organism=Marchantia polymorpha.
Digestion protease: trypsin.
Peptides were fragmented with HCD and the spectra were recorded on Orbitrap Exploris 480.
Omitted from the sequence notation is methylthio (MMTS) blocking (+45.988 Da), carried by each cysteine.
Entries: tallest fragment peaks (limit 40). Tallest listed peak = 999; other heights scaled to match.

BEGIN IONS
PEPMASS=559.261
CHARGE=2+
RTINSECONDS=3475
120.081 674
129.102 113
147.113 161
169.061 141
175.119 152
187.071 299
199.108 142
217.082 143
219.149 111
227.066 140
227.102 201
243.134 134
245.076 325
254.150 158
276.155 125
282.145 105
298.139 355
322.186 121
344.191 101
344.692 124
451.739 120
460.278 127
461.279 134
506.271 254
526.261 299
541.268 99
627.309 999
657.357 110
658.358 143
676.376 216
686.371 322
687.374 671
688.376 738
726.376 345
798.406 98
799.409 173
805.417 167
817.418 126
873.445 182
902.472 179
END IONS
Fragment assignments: 120.081 [imm(F)], 175.119 [y_1], 217.082 [a_2], 227.066 [b_2-H2O], 245.076 [b_2], 526.261 [y_4], 627.309 [y_5], 726.376 [y_6], 873.445 [y_7]
Peptide matches:
- EDFVTSTYR, probability 0.99
Theoretical neutral mass: 1116.5088 Da
Explained intensity: 35%
Bond coverage: 5 of 8
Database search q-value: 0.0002
Neutral mass: 1116.507 Da
Likely also present: SEPEAVPSFR, 2+, precursor 559.78. Ions: 322.186 [y_2], 506.271 [y_4], 676.376 [y_6], 805.417 [y_7], 902.472 [y_8]